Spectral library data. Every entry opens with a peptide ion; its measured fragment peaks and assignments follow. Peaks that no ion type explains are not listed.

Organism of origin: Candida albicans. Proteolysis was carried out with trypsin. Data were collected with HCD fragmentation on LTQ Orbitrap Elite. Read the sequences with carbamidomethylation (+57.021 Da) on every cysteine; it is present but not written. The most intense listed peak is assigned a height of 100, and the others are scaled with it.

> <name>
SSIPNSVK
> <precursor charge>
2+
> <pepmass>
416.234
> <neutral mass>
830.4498
{129.103, 9.7}(y1-H2O)  {130.087, 6.4}(y1-NH3)  {147.077, 22.8}(a2)
{147.114, 13.9}(y1)  {157.062, 7.4}(b2-H2O)  {159.113, 2.6}(internal-SV-CO)
{174.088, 1.7}(internal-NS-CO)  {175.072, 17.2}(b2)  {184.108, 1.9}(internal-PN-CO)
{187.109, 1.3}(internal-SV)  {202.083, 2.0}(internal-NS)  {212.104, 15.7}(internal-PN)
{246.182, 4.3}(y2)  {270.147, 9.3}(b3-H2O)  {272.660, 8.9}(y5++)
{281.126, 13.5}(internal-PNS-H2O)  {283.141, 1.7}(internal-NSV-H2O)  {299.136, 27.2}(internal-PNS)
{301.151, 1.3}(internal-NSV)  {333.215, 15.8}(y3)  {398.205, 10.8}(internal-PNSV)
{412.219, 1.8}(internal-SIPN)  {430.230, 2.9}(y4-NH3)  {447.258, 10.8}(y4)
{526.301, 4.8}(y5-H2O)  {527.288, 5.3}(y5-NH3)  {544.312, 100.0}(y5)
{639.383, 1.3}(y6-H2O)  {657.397, 10.6}(y6)  {744.431, 2.5}(y7)
$$$$
How sure: 99%

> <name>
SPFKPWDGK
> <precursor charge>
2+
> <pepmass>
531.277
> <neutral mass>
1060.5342
{120.082, 52.5}(immonium F)  {129.103, 100.0}(y1-H2O)  {130.087, 18.2}(y1-NH3)
{147.114, 32.0}(y1)  {157.098, 47.3}(a2)  {159.092, 7.5}(immonium W)
{185.093, 33.8}(b2)  {186.124, 7.2}(y2-H2O)  {187.109, 14.6}(y2-NH3)
{204.136, 54.8}(y2)  {314.151, 6.5}(b3-H2O)  {319.164, 16.1}(y3)
{332.163, 10.6}(b3)  {373.226, 7.9}(internal-PFK)  {399.168, 14.4}(internal-PWD)
{460.259, 6.6}(b4)  {487.761, 18.3}(y8++)  {505.246, 10.8}(y4)
{584.288, 8.2}(y5-H2O)  {602.297, 67.5}(y5)  {730.393, 14.7}(y6)
{877.462, 17.3}(y7)
$$$$
How sure: 99%

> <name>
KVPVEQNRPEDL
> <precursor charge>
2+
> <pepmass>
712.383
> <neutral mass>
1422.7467
{101.108, 6.0}(a1)  {200.177, 3.9}(a2)  {210.161, 7.9}(b2-H2O)
{211.145, 4.8}(b2-NH3)  {228.172, 16.4}(b2)  {326.172, 14.0}(internal-PVE)
{454.230, 4.2}(internal-PVEQ)  {473.226, 7.3}(y4)  {590.292, 5.9}(y10-NH3++)
{598.802, 73.9}(y10++)  {629.331, 3.9}(y5)  {724.377, 7.1}(internal-PVEQNR)
{743.373, 8.2}(y6)  {871.433, 13.1}(y7)  {1000.476, 45.8}(y8)
{1099.544, 18.5}(y9)  {1196.598, 100.0}(y10)  {1295.668, 5.2}(y11)
$$$$
How sure: 99%